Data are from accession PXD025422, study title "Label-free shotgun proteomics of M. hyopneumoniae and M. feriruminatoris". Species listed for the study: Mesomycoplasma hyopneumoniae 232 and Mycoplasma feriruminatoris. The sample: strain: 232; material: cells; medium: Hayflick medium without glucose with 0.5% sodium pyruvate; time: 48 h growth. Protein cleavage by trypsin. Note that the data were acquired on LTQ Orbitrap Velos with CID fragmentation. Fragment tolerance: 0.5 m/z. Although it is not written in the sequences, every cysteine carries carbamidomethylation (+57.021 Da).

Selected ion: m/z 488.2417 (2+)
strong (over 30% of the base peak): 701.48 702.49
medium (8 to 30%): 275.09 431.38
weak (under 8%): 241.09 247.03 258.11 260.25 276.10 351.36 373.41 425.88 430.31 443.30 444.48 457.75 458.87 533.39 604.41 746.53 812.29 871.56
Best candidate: NCPACILK, very high
Theoretical neutral mass: 974.4678 Da; Error: +1.1 ppm; Explained intensity: 89%; Bond coverage: 6 of 7; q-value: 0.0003; Protein match: Uncharacterized protein (mhp487, Q600G8); Residues: 343-350; Neutral mass: 974.469 Da; Order not shown by the fragments: L7-K8
Assignments:
a2	247.03
b2-NH3	258.11
y2	260.25
b2	275.09
y6++	351.36
y3	373.41
y7++	431.38
b4	443.30
y4	533.39
y5	604.41
y6	701.48
y6 iso1	702.49